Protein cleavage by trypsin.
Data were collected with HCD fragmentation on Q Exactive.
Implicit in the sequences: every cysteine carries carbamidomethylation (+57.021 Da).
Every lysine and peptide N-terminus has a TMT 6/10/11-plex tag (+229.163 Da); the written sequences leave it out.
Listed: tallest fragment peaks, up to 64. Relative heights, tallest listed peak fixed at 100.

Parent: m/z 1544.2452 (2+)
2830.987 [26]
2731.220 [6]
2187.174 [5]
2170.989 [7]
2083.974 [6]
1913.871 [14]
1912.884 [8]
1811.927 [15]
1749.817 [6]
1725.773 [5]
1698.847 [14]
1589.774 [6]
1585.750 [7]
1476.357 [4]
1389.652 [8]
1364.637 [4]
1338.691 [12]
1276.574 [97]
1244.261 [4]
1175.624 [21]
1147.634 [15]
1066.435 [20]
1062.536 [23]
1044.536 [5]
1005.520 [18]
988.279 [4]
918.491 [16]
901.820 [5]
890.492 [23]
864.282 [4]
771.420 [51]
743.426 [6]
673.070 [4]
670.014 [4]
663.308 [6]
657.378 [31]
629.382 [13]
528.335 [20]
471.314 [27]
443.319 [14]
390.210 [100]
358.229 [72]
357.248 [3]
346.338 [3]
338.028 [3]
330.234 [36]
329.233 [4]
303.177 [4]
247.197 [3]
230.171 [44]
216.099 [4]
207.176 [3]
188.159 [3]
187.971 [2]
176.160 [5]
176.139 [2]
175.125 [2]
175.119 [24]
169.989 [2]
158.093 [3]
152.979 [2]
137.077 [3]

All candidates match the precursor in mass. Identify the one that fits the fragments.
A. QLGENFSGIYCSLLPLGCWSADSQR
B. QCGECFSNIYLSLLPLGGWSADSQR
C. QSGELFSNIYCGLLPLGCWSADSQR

A
In terms of matched b and y ions, the counts are 23 for A, 5 for B and 11 for C.

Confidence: 0.99
Peak labels: y3 (390.210), y11 (1276.574), b1 (358.229), b5 (771.420), intact tag (230.171), a1 (330.234), b4 (657.378), b2 (471.314), y1 (175.119), a6 (890.492), b8 (1062.536), b9 (1175.624), y9 (1066.435), b3 (528.335), b7 (1005.520), b6 (918.491), a9 (1147.634), b14 (1811.927), a2 (443.319), b13 (1698.847), a4 (629.382), b10 (1338.691), y12 (1389.652), y16 (1912.884), b12 (1585.750), y15 (1749.817), y14 (1589.774), y6 (663.308), a5 (743.426), b8-H2O (1044.536), int(SQ) (216.099), y2 (303.177), y1-NH3 (158.093)